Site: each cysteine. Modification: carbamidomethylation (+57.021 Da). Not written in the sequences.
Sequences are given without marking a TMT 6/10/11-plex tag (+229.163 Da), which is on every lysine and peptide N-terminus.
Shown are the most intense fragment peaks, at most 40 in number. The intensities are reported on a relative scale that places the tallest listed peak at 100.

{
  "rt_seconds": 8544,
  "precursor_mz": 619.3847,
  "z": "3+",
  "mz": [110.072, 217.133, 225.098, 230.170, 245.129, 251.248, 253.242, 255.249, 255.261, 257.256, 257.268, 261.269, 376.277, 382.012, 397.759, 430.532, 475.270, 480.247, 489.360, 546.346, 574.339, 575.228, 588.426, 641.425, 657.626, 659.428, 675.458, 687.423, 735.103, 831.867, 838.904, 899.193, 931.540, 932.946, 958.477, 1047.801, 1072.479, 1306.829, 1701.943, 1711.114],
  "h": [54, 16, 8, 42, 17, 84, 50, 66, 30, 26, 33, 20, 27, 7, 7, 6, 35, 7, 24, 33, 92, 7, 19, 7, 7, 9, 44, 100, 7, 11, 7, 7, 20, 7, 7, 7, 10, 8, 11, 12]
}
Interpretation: GTSVIPFLHSVLK (very high)
Mods: only the fixed ones | Calculated monoisotopic mass: 1855.1337 Da | Observed mass: 1855.132 Da | Stretches of unproven order: G1-S3, P6-F7, L8-H9
Peak annotations:
- b5, 687.423
- b4, 574.339
- imm. H, 110.072
- y4, 675.458
- whole tag, 230.170
- b3, 475.270
- a4, 546.346
- y1, 376.277
- y2, 489.360
- b7, 931.540
- y3, 588.426
- int. PF, 245.129
- int. PF-CO, 217.133
- a5, 659.428
- int. HS, 225.098
- y5-H2O++, 397.759

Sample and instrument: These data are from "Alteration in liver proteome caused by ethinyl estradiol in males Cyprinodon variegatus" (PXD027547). Origin (species): Cyprinodon variegatus. Experimental condition: run type: fraction series; material: liver; sex: male; TMT mix: 5 ethinyl estradiol 100 ng/L pools and 5 solvent control (DMSO) pools; time: 7 days exposure. enzyme=trypsin. Data were collected on LTQ Orbitrap Elite.